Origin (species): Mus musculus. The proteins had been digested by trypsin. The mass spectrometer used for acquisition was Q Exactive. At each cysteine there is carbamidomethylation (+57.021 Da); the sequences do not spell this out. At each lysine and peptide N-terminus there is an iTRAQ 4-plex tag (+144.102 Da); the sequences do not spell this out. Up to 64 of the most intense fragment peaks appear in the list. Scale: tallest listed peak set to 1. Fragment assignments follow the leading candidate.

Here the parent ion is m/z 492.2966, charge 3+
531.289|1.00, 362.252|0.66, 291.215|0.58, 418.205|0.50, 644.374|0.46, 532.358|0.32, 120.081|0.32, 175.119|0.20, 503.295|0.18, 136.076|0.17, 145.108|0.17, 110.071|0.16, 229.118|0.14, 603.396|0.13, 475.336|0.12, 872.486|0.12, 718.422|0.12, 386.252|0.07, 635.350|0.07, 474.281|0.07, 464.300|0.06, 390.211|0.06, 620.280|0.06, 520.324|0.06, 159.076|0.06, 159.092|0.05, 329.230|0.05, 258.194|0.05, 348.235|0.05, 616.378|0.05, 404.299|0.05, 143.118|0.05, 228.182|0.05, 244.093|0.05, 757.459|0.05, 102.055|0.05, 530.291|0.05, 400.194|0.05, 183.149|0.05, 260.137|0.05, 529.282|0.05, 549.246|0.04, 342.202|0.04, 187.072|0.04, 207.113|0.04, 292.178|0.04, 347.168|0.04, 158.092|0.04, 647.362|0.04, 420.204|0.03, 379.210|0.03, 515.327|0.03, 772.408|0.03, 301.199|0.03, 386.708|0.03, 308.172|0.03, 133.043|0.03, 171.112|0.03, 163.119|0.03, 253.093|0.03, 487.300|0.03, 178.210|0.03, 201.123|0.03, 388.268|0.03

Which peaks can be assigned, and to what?
531.289	b_4+
362.252	y_2+
291.215	y_1+
418.205	b_3+
644.374	b_5+
532.358	y_4+
503.295	a_4+
145.108	cleaved tag
229.118	internal-LD
603.396	y_5+
475.336	y_3+
872.486	b_7+
718.422	y_6+
390.211	a_3+
159.076	internal-SA
616.378	a_5+
143.118	internal-GL-CO
244.093	internal-DAG
757.459	b_6+
400.194	b_3-H2O+
260.137	b_1+
342.202	internal-ILD
187.072	internal-DA
347.168	b_2+
515.327	y_4-NH3+
171.112	internal-GL
201.123	internal-LD-CO

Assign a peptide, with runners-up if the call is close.
DSALILDAGLAK, confident, 99%

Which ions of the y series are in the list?
y1, y2, y3, y4, y5 and y6.